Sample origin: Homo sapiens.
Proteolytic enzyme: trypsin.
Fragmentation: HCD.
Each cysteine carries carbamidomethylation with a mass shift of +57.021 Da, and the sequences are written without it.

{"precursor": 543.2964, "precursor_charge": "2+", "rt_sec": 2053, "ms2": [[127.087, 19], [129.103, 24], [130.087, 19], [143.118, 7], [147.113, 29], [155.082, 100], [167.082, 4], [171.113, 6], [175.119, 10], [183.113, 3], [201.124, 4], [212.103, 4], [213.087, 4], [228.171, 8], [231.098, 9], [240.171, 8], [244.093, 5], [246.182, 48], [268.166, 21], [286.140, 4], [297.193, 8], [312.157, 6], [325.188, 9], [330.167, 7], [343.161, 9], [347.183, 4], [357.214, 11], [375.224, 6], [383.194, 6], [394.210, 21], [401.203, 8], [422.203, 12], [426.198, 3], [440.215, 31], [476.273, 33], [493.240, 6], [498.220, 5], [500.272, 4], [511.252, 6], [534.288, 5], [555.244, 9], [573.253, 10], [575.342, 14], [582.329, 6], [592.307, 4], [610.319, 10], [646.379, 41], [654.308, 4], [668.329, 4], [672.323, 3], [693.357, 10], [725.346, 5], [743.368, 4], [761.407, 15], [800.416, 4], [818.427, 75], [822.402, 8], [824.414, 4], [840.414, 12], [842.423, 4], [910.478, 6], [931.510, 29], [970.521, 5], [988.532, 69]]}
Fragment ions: y1 147.113, y2 246.182, y3 375.224, y4 476.273, y5 575.342, y6 646.379, y7 761.407, y8 818.427, y9 931.510, y10 988.532, b2 155.082, b3 268.166, b4 325.188, b5 440.215, b6 511.252, b7 610.319, b9 840.414, y1-H2O 129.103, y1-NH3 130.087, y2-H2O 228.171, y3-H2O 357.214, y8-H2O 800.416, y8-NH3^2+ 401.203, y10-H2O 970.521, b5-H2O 422.203, b6-H2O 493.240, b7-H2O 592.307, b8-H2O 693.357, b9-H2O 822.402, a2 127.087, a3 240.171, a4 297.193, a7 582.329, precursor-H2O^2+ 534.288, int(GL-CO) 143.118, int(GL) 171.113, int(VT-H2O) 183.113, int(VT) 201.124, int(TE-H2O) 213.087, int(TE) 231.098, int(GDA) 244.093, int(LGD) 286.140, int(VTE-H2O) 312.157, int(VTE) 330.167, int(GLGD) 343.161
Assignment: PGLGDAVTEVK [very high]
Monoisotopic mass: 1084.5764 Da | Mass error: +1.7 ppm | Share of listed intensity explained: 87% | Protein match: Gamma-aminobutyric acid receptor subunit alpha-3 (GABRA3, P34903) | Location: 84-94 | Neutral mass: 1084.578 Da